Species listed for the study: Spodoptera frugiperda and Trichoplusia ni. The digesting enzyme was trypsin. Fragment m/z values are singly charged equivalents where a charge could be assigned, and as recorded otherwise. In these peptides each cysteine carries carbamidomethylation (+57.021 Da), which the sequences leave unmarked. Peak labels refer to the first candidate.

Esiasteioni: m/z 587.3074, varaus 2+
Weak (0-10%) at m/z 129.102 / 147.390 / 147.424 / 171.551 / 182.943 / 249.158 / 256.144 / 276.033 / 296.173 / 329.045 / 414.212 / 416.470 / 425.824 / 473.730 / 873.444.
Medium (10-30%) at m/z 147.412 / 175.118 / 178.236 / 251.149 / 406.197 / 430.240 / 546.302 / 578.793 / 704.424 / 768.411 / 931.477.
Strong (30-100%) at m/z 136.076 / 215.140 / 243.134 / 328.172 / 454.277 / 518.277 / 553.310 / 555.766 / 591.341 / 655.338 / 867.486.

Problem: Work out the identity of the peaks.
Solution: y1 at 175.12, y4 at 518.28, y5 at 655.34, y5²⁺ at 328.17, y6 at 768.41, y7 at 931.48, b2 at 243.13, b3 at 406.20, y4-CH4SO at 454.28, y5-CH4SO²⁺ at 296.17, y6-CH4SO at 704.42, y7-CH4SO at 867.49, a2 at 215.14, precursor-NH3²⁺ at 578.79, internal-LH at 251.15, internal-YLH at 414.21, imm. Y at 136.08

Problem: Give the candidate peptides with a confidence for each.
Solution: EIYLHPM(+15.99)VR - confident, 99%

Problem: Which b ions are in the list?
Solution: b2 and b3.

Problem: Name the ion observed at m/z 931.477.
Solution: It is y7 at m/z 931.477: the last 7 residues (YLHPMVR), charge 1+.

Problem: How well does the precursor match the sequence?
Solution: Against the calculated m/z of 587.3079, the error is -0.8 ppm.

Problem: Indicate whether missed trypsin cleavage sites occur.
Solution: Zero missed sites.